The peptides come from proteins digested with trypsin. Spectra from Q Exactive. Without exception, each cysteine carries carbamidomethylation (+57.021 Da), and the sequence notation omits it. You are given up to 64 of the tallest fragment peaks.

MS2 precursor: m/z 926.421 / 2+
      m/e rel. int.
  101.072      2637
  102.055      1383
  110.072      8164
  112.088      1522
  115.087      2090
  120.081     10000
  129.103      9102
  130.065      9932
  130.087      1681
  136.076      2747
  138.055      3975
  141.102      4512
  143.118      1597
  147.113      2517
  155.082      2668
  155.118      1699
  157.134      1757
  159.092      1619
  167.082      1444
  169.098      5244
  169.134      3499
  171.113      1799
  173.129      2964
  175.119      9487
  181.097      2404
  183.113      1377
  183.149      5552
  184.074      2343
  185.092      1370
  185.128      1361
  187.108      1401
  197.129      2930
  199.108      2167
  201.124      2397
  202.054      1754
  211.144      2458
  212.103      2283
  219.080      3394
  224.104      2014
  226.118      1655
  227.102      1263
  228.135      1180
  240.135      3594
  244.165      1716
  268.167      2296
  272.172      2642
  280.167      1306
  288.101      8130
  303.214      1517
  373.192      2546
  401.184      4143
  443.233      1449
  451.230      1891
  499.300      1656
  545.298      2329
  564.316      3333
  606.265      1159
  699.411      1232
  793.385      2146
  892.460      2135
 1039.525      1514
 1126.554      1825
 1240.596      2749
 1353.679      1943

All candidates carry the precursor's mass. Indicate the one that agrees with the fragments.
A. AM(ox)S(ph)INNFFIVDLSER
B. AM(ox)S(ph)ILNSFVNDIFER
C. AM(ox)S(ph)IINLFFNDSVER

Pick B, AM(ox)S(ph)ILNSFVNDIFER. Matched fragment ions of the b and y series: 3 for A, 10 for B and 5 for C.

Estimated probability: 0.99
Peak identities:
ion	m/z
F immonium	120.08
y1	175.12
b3-H3PO4	288.10
b4-H3PO4	401.18
b2	219.08
y4	564.32
y10	1240.60
b2-CH4SO	155.08
y6	793.39
y7	892.46
y11	1353.68
y3	451.23
y9	1126.55
R-NH3 immonium	112.09
y8	1039.53
E immonium	102.06